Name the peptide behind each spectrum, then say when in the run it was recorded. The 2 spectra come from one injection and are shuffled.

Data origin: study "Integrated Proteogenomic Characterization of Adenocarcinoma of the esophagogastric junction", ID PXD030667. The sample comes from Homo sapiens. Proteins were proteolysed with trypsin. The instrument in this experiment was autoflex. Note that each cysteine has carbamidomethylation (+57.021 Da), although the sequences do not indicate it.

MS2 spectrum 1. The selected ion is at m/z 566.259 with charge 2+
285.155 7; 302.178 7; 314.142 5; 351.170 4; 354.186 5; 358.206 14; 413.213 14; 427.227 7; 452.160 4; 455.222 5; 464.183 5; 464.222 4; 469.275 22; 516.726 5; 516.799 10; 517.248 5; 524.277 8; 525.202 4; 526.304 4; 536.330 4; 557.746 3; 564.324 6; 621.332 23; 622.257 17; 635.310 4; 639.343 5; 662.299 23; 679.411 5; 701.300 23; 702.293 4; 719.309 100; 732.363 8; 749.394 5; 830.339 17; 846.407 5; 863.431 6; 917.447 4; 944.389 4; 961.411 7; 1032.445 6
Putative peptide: VANQPPS(+79.97)PGGK (confidence 99%)
Annotation:
285.16	b(3)
314.14	int(ANQ)
358.21	y(4)
413.21	b(4)
427.23	y(5)-H3PO4
516.73	y(10) 2+
524.28	y(6)-H3PO4
525.20	y(5)
557.75	precursor-NH3 2+
621.33	y(7)-H3PO4
622.26	y(6)
701.30	y(7)-H2O
719.31	y(7)
749.39	y(8)-H3PO4
830.34	y(8)-NH3
863.43	y(9)-H3PO4
944.39	y(9)-NH3
961.41	y(9)
1032.45	y(10)
Retention time: 13.8 min

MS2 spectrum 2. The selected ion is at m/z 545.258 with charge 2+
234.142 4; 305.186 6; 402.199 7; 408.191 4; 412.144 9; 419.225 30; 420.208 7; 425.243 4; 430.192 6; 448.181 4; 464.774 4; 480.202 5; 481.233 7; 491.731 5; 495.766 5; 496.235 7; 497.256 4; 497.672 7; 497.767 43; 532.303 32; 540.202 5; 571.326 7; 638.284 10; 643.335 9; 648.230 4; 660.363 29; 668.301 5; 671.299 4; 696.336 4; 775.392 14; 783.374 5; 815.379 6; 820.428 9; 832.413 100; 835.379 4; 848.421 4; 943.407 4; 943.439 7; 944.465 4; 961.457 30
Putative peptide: GAEGDQINASK (confidence 99%)
Annotation:
234.14	y(2)
305.19	y(3)
402.20	y(4)-NH3
408.19	y(8)-NH3 2+
412.14	b(5)-H2O
419.23	y(4)
481.23	y(9) 2+
532.30	y(5)
540.20	b(6)-H2O
643.34	y(6)-NH3
660.36	y(6)
671.30	b(7)
775.39	y(7)
815.38	y(8)-NH3
832.41	y(8)
943.41	b(10)
943.44	y(9)-H2O
961.46	y(9)
Retention time: 11.3 min